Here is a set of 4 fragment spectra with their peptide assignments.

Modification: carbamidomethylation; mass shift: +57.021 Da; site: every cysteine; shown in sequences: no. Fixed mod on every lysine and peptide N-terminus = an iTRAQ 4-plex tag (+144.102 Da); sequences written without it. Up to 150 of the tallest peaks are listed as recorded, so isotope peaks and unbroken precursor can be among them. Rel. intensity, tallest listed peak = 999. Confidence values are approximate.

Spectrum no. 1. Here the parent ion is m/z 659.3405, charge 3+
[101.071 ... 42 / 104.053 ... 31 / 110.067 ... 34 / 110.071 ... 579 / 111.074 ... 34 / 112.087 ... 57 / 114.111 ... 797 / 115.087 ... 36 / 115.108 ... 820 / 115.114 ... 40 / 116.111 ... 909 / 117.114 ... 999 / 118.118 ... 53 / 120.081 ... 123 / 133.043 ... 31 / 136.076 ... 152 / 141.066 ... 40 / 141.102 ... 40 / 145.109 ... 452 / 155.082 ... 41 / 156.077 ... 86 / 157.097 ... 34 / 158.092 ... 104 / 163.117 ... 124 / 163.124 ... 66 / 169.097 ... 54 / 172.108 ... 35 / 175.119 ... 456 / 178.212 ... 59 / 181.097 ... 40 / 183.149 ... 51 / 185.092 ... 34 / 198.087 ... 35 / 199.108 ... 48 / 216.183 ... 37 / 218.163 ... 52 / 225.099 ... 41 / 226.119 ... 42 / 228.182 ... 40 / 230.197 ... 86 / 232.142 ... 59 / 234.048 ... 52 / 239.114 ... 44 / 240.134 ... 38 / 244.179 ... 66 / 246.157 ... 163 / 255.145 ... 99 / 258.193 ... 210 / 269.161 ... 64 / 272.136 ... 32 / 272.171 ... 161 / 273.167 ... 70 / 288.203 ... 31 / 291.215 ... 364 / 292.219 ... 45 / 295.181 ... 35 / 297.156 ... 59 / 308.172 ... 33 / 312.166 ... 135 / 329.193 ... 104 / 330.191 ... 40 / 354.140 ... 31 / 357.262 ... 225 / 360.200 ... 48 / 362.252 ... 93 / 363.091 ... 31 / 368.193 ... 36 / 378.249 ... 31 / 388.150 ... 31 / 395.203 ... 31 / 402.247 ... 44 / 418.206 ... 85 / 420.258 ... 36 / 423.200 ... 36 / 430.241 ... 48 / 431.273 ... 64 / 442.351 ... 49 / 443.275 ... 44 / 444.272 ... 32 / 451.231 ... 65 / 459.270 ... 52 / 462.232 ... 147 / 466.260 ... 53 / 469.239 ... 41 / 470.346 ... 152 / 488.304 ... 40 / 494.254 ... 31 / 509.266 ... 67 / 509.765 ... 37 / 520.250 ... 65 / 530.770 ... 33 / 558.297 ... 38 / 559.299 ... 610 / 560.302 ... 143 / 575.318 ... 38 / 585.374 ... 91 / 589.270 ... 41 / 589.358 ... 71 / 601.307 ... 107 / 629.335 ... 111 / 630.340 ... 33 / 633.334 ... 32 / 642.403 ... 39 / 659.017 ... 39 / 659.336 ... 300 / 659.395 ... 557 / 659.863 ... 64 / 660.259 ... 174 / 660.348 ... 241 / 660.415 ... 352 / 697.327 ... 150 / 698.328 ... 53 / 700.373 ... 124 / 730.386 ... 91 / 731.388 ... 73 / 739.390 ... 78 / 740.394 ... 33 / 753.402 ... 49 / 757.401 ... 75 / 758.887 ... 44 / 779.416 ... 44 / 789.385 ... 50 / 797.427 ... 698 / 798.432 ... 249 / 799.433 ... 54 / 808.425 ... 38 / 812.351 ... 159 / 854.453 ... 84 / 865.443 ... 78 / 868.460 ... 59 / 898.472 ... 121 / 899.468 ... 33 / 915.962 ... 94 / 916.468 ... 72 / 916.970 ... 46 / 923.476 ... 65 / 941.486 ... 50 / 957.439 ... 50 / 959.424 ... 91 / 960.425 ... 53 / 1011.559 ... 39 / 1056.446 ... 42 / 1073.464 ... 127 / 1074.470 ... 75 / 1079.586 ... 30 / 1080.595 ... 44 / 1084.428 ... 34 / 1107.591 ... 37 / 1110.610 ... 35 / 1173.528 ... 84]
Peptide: IWDPTPSHTPAGAATPGR
Confidence: 99%
Runners-up: none
Calculated monoisotopic mass: 1975.0034 Da
Explained intensity: 55%
Bond coverage: 14 of 17
Organism: Mus musculus
Assigned peaks:
H immonium: 110.071
H immonium 13C: 111.074
R-NH3 immonium: 112.087
tag reporter: 114.111
tag reporter: 115.108
tag reporter: 115.114
tag reporter: 116.111
tag reporter: 117.114
tag reporter 13C: 118.118
internal PA-CO: 141.102
whole tag: 145.109
internal PG: 155.082
internal PS-CO: 157.097
y1-NH3: 158.092
internal PA: 169.097
y1: 175.119
internal PT-H2O: 181.097
internal PS: 185.092
internal PT: 199.108
internal SH: 225.099
internal PAG: 226.119
a1: 230.197
y2: 232.142
internal HT: 239.114
b1: 258.193
internal PAGA: 297.156
y3-NH3: 312.166
y3: 329.193
internal PAGAA: 368.193
internal TPSH: 423.200
y4: 430.241
b2: 444.272
internal PAGAAT: 469.239
y11-H2O++: 509.266
y11-H2O++ 13C: 509.765
internal PTPSH: 520.250
b8-H2O++: 530.770
b3: 559.299
b3 13C: 560.302
y13-H2O++: 601.307
y7: 629.335
y7 13C: 630.340
y8: 700.373
b5-H2O: 739.390
b5-H2O 13C: 740.394
b5: 757.401
y9-H2O: 779.416
y9: 797.427
y9 13C: 798.432
y9 13C2: 799.433
b6: 854.453
y10: 898.472
y10 13C: 899.468
b7-H2O: 923.476
b7: 941.486

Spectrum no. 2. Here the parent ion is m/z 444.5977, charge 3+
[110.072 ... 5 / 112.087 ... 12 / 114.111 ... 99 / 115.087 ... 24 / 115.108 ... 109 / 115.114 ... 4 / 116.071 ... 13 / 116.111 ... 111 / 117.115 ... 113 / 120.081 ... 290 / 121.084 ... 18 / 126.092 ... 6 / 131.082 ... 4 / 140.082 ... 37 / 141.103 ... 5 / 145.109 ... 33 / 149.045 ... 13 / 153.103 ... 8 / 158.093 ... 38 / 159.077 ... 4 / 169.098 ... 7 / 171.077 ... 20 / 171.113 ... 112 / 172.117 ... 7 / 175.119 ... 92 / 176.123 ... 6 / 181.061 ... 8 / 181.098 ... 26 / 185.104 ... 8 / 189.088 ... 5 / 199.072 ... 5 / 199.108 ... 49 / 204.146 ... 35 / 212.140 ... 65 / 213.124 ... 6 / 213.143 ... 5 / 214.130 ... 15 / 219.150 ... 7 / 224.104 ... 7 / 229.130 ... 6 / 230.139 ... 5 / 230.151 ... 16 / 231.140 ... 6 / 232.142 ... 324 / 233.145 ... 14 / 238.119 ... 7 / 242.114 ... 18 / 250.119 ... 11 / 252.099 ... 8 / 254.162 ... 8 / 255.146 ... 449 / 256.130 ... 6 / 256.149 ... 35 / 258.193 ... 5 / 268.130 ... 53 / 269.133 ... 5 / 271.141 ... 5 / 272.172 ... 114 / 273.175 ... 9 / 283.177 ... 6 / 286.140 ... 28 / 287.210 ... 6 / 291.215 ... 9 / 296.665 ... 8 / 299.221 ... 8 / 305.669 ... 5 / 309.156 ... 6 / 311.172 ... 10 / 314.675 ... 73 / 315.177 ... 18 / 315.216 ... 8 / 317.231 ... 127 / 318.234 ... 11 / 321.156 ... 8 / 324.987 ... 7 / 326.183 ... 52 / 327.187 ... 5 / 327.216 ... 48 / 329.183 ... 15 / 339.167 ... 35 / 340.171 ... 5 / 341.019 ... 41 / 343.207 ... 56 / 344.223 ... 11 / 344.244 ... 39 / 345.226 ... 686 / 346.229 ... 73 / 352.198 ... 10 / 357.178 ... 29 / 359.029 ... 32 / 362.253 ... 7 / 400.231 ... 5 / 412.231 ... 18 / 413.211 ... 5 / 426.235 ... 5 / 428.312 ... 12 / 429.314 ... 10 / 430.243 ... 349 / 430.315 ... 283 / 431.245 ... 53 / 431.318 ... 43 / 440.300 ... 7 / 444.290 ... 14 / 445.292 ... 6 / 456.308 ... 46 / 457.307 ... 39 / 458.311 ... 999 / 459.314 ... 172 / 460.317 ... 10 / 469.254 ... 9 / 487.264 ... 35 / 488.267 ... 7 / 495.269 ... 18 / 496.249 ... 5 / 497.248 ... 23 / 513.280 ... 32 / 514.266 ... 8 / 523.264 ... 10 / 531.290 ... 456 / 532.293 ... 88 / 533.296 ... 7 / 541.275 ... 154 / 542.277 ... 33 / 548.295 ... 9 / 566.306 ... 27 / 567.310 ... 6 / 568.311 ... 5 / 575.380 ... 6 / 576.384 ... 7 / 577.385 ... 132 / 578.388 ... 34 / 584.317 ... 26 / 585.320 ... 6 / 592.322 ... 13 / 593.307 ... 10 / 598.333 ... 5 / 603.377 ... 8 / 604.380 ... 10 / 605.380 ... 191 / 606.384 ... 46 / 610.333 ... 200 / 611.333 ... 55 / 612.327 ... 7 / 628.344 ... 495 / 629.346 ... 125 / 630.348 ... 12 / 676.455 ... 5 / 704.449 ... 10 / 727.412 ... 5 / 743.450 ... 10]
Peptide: SILFVPTSAPR
Confidence: 99%
Runners-up: none
Calculated monoisotopic mass: 1330.7731 Da
Explained intensity: 86%
Bond coverage: 10 of 10
Organism: Mus musculus
Assigned peaks:
R-NH3 immonium: 112.087
tag reporter: 114.111
tag reporter: 115.108
tag reporter: 115.114
tag reporter: 116.111
tag reporter: 117.115
F immonium: 120.081
F immonium 13C: 121.084
internal SA-CO: 131.082
internal AP-CO: 141.103
whole tag: 145.109
y1-NH3: 158.093
internal SA: 159.077
internal AP: 169.098
internal TS-H2O: 171.077
internal PT-CO: 171.113
internal PT-CO 13C: 172.117
y1: 175.119
y1 13C: 176.123
internal PT-H2O: 181.098
internal TS: 189.088
internal PT: 199.108
a1: 204.146
b1: 232.142
b1 13C: 233.145
internal SAP-H2O: 238.119
y2-H2O: 254.162
y2-NH3: 255.146
internal SAP: 256.130
y2-NH3 13C: 256.149
internal PTS-H2O: 268.130
internal PTS-H2O 13C: 269.133
y2: 272.172
y2 13C: 273.175
internal PTS: 286.140
y6-H2O++: 305.669
y6++: 314.675
y6++ 13C: 315.177
a2: 317.231
a2 13C: 318.234
y3-NH3: 326.183
y3-NH3 13C: 327.187
b2-H2O: 327.216
y3: 343.207
b2: 345.226
b2 13C: 346.229
internal PTSA: 357.178
y4-H2O: 412.231
y4-NH3: 413.211
y4: 430.243
a3: 430.315
y4 13C: 431.245
a3 13C: 431.318
b3-H2O: 440.300
b3: 458.311
b3 13C: 459.314
b3 13C2: 460.317
y5-H2O: 513.280
y5-NH3: 514.266
y5: 531.290
y5 13C: 532.293
y5 13C2: 533.296
a4: 577.385
a4 13C: 578.388
b4: 605.380
b4 13C: 606.384
y6-H2O: 610.333
y6-H2O 13C: 611.333
y6: 628.344
y6 13C: 629.346
y6 13C2: 630.348
a5: 676.455
b5: 704.449
y7: 727.412

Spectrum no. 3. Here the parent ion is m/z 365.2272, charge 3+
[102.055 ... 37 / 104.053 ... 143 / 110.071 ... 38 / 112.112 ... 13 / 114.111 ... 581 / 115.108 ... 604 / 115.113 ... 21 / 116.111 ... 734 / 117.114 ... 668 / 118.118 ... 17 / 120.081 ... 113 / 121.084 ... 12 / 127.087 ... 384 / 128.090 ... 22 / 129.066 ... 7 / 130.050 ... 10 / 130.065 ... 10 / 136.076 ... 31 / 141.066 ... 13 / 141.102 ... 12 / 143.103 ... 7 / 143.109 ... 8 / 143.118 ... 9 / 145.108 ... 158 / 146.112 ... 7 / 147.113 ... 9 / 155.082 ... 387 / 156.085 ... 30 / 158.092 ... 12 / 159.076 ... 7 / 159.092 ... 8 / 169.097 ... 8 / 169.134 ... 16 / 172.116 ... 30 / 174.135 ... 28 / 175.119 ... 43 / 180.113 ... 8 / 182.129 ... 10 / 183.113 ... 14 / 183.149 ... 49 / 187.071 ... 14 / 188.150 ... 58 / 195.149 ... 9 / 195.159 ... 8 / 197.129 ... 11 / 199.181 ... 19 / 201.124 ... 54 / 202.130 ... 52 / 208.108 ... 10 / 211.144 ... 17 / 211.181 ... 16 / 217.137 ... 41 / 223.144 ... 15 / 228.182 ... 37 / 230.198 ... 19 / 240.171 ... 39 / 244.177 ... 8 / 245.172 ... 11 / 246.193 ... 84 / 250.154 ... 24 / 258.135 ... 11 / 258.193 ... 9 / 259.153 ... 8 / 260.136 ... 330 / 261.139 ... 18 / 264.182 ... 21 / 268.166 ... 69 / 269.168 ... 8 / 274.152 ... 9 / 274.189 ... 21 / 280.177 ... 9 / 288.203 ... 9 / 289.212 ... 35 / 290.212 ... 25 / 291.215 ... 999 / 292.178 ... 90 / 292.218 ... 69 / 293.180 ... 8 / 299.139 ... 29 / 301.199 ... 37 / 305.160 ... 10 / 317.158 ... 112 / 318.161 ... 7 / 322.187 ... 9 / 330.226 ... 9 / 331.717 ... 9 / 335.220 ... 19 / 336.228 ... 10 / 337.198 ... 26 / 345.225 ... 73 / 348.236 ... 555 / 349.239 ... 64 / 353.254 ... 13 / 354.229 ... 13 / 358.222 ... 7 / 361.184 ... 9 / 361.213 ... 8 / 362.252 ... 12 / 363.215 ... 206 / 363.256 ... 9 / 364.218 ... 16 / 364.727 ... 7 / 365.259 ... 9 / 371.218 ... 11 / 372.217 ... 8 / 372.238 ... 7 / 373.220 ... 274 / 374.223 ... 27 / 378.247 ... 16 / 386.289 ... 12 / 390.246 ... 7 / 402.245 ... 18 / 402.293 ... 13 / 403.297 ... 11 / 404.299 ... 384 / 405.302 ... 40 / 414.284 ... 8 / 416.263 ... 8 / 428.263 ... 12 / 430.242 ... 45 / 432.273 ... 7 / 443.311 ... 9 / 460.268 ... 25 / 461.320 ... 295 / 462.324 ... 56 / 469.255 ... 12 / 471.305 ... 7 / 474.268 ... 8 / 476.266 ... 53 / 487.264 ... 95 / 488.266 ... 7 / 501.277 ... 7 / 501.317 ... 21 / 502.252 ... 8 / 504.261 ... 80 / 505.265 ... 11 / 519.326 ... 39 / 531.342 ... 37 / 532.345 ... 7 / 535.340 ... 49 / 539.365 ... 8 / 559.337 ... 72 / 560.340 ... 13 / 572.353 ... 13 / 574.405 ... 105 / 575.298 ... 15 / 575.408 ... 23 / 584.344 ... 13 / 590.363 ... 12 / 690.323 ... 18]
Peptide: FAPVMIK
Confidence: 99%
Runners-up: none
Calculated monoisotopic mass: 1092.6609 Da
Explained intensity: 53%
Bond coverage: 6 of 6
Organism: Mus musculus
Assigned peaks:
M immonium: 104.053
tag reporter: 114.111
tag reporter: 115.108
tag reporter: 115.113
tag reporter: 116.111
tag reporter: 117.114
tag reporter 13C: 118.118
F immonium: 120.081
F immonium 13C: 121.084
whole tag: 145.108
whole tag 13C: 146.112
a1: 264.182
internal APV: 268.166
internal APV 13C: 269.168
y1-NH3: 274.189
y1: 291.215
b1: 292.178
y1 13C: 292.218
b1 13C: 293.180
a2: 335.220
b2: 363.215
b2 13C: 364.218
y2-H2O: 386.289
y2: 404.299
y2 13C: 405.302
a3: 432.273
b3: 460.268
a4: 531.342
a4 13C: 532.345
y3: 535.340
b4: 559.337
b4 13C: 560.340

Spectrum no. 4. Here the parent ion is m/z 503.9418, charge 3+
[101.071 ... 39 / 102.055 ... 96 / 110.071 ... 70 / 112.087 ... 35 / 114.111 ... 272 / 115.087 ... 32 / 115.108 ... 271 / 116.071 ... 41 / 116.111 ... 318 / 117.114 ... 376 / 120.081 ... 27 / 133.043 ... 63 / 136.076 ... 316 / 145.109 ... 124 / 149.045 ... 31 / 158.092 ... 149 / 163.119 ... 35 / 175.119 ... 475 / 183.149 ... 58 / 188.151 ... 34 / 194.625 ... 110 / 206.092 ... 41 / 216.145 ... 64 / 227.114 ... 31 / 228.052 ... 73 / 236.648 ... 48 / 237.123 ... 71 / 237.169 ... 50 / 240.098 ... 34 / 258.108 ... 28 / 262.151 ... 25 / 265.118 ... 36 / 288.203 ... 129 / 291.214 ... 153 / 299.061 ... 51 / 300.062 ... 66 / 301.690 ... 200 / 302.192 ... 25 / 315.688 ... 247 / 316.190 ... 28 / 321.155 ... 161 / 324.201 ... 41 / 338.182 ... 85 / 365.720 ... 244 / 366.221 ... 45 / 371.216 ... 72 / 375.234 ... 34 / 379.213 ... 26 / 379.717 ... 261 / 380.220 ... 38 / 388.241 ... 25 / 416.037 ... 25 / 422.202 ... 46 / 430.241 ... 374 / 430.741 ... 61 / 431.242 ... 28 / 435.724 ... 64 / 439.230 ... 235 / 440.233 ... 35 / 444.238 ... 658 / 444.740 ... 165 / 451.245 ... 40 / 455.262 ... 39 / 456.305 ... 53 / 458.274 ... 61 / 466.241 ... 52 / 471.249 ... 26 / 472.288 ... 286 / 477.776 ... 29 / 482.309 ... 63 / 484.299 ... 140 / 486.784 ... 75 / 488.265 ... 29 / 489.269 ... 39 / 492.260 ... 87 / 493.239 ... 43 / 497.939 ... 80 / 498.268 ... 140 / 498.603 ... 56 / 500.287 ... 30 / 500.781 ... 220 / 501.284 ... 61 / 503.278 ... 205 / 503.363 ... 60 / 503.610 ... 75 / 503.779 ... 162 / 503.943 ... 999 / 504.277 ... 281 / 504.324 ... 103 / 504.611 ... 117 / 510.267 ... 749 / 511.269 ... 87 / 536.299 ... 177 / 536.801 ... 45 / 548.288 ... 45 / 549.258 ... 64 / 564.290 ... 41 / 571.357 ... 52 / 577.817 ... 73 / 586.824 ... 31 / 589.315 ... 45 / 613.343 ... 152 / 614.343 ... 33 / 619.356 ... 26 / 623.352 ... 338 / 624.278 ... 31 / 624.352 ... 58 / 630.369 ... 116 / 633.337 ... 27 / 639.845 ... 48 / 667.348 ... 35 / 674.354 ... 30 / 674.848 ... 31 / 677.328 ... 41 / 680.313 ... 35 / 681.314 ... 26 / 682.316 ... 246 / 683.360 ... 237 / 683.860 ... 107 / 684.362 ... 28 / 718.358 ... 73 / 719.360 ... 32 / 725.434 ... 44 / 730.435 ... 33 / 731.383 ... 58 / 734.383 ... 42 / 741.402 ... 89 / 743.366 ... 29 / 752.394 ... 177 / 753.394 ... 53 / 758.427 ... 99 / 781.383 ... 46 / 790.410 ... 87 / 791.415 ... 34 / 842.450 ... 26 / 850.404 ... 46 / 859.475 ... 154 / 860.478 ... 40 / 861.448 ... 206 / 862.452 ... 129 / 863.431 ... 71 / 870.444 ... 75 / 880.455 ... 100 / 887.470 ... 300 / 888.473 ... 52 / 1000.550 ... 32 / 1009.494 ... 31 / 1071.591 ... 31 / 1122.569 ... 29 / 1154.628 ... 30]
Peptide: SRLEQEIATYR
Confidence: 99%
Runners-up: none
Calculated monoisotopic mass: 1508.8069 Da
Explained intensity: 65%
Bond coverage: 10 of 10
Organism: Mus musculus
Assigned peaks:
Q immonium: 101.071
E immonium: 102.055
R-NH3 immonium: 112.087
tag reporter: 114.111
tag reporter: 115.108
tag reporter: 116.111
tag reporter: 117.114
Y immonium: 136.076
whole tag: 145.109
y1-NH3: 158.092
y1: 175.119
b2++: 194.625
internal TY-CO: 237.123
internal EQ-H2O: 240.098
internal EQ: 258.108
internal TY: 265.118
b4++: 315.688
b4++ 13C: 316.190
y2-NH3: 321.155
y2: 338.182
b2-NH3: 371.216
b5++: 379.717
b5++ 13C: 380.220
b2: 388.241
y3-NH3: 422.202
b6-NH3++: 435.724
y3: 439.230
y3 13C: 440.233
b6++: 444.238
b6++ 13C: 444.740
b3-NH3: 484.299
y4-H2O: 492.260
y4-NH3: 493.239
precursor-H2O+++: 497.939
precursor-NH3+++: 498.268
precursor-NH3+++ 13C: 498.603
b7++: 500.781
b7++ 13C: 501.284
precursor+++: 503.943
precursor+++ 13C: 504.277
precursor+++ 13C2: 504.611
y4: 510.267
y4 13C: 511.269
b8++: 536.299
b8++ 13C: 536.801
b9-H2O++: 577.817
b9++: 586.824
b4-NH3: 613.343
b4-NH3 13C: 614.343
y5: 623.352
y5 13C: 624.352
b4: 630.369
y10++: 639.845
a5: 730.435
y6-H2O: 734.383
b5-NH3: 741.402
y6: 752.394
y6 13C: 753.394
b5: 758.427
a6: 859.475
a6 13C: 860.478
y7-NH3: 863.431
b6-NH3: 870.444
y7: 880.455
b6: 887.470
b6 13C: 888.473
b7: 1000.550
y8: 1009.494
b8: 1071.591
y9: 1122.569
b9-H2O: 1154.628

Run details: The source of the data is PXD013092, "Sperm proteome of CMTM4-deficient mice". Material from Mus musculus was analysed. The sample: material: sperm; itraq mix: Cmtm4 knockout and wild type. Enzyme used for proteolysis: trypsin. Recorded on Q Exactive.